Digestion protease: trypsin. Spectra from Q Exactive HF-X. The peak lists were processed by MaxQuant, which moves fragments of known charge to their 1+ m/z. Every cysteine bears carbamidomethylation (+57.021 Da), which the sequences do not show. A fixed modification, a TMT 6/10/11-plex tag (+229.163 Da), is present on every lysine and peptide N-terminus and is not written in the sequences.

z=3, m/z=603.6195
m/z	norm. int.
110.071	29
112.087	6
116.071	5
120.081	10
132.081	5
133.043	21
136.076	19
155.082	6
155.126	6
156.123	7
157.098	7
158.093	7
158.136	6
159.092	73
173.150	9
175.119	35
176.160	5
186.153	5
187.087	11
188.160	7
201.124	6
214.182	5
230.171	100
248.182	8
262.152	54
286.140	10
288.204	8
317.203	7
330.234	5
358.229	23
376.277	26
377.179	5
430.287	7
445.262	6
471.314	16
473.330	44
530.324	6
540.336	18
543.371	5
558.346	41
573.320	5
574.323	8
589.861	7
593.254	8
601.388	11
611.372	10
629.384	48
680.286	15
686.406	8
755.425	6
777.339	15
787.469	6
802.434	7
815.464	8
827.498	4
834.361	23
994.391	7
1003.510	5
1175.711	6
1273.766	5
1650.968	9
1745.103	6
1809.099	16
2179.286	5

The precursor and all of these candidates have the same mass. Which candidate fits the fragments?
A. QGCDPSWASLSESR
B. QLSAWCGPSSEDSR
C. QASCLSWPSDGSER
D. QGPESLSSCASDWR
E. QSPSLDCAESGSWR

Choice B (QLSAWCGPSSEDSR).

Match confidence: firm
Peaks accounted for:
230.171  cleaved tag
159.092  Imm-W
262.152  y2
629.384  b4
558.346  b3
175.119  y1
358.229  b1
834.361  y8
133.043  Imm-C(cam)
540.336  b3-H2O
471.314  b2
777.339  y7
680.286  y6
601.388  a4
611.372  b4-H2O
593.254  y5
815.464  b5
994.391  y9
158.093  y1-NH3
787.469  a5
155.082  int. GP
112.087  Imm-R-NH3
201.124  int. LS
330.234  a1
377.179  y3